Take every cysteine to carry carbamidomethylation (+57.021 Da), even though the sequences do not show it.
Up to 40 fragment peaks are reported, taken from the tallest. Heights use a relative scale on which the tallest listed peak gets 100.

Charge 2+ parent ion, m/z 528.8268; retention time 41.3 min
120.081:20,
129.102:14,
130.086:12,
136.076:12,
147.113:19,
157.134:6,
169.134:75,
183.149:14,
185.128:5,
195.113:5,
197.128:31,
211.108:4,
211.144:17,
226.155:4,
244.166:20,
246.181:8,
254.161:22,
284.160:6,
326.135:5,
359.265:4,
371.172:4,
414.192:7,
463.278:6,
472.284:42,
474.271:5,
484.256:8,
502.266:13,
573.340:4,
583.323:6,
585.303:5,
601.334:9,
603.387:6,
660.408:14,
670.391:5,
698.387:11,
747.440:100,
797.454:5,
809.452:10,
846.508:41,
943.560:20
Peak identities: 747.440 -> y7 | 169.134 -> int(PV-CO) | 472.284 -> y9(2+) | 846.508 -> y8 | 197.128 -> int(PV) | 943.560 -> y9 | 120.081 -> imm. F | 147.113 -> y1 | 211.144 -> b2 | 183.149 -> a2 | 129.102 -> y1-H2O | 660.408 -> y6 | 130.086 -> y1-NH3 | 698.387 -> b7 | 246.181 -> y2 | 603.387 -> y5 | 463.278 -> y9-H2O(2+) | 284.160 -> int(PVS) | 670.391 -> a7 | 585.303 -> int(PVSGPF) | 359.265 -> y3
Suggested sequence: IPVSGPFLVK
Match confidence: 0.99
Lower-ranked matches: -
Mods: none; Theoretical neutral mass: 1055.6379 Da; Mass error: +1.1 ppm; From protein: Insulin-like growth factor 2 mRNA-binding protein 3 (IGF2BP3, O00425); Organism: Homo sapiens

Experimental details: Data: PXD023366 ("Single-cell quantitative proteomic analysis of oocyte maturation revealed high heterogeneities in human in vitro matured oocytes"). organism=Homo sapiens. Sample conditions: material: oocyte (single cell); time: metaphase II; treatment: in vitro maturation. enzyme=trypsin. MS instrument: Q Exactive HF | fragmentation: HCD.